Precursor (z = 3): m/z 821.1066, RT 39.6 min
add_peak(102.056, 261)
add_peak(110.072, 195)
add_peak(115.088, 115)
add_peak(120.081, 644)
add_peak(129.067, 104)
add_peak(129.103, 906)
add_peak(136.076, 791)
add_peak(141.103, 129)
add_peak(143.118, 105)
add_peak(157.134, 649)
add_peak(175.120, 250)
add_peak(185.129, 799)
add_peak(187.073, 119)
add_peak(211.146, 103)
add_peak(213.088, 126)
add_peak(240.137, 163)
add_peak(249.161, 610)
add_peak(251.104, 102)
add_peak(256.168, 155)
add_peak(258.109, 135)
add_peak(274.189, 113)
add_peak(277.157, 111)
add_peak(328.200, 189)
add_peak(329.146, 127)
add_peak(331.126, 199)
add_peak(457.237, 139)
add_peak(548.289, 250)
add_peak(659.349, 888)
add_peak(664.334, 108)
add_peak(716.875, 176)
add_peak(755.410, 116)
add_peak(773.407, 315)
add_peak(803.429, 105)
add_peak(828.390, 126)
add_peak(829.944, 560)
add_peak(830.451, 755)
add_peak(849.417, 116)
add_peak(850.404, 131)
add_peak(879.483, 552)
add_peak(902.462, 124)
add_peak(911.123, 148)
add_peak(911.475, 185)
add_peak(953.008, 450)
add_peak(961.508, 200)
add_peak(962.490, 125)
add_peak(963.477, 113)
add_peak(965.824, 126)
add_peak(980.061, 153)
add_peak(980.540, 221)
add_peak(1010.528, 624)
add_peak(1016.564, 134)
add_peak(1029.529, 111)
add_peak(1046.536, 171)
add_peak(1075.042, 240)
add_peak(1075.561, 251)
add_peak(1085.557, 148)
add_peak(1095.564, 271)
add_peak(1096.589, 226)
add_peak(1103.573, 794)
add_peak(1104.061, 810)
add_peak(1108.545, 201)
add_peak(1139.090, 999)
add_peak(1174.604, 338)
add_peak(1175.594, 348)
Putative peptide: LAAGEDFVLLDVRTPAEFNEVR
Est. probability: 0.90
PTMs: none
Monoisotopic mass: 2460.2649 Da
From protein: NADPH-dependent 2,4-dienoyl-CoA reductase, sulfur reductase (SAMN02745219_03268, A0A1M6LXL7)
Explained peaks:
- 1139.09: y20 2+
- 659.35: y11 2+
- 185.13: b2
- 1103.57: y19 2+
- 830.45: y14 2+ isotope
- 157.13: a2
- 120.08: immonium F
- 1010.53: y17 2+
- 829.94: y14 2+
- 879.48: y15 2+
- 953.01: y16 2+
- 1174.60: y21 2+
- 773.41: y13 2+
- 102.06: immonium E
- 175.12: y1
- 1075.04: y18 2+
- 716.88: y12 2+
- 256.17: b3
- 1085.56: b20-H2O 2+
- 258.11: int AGE
- 329.15: int AAGE
- 187.07: int GE
- 274.19: y2
- 664.33: y5
- 129.07: int AG

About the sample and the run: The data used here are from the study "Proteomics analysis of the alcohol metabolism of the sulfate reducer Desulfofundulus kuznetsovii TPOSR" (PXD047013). Source organism: Desulfofundulus sp. TPOSR. Sample conditions: strain: TPOSR (DSM 110707); genome: GCF_011393055.1; material: cells; treatment: lactate (20 mM) as electron donor; time: mid-exponential phase. Digestion enzyme: trypsin. Instrument: Orbitrap Exploris 480 (fragmentation by HCD).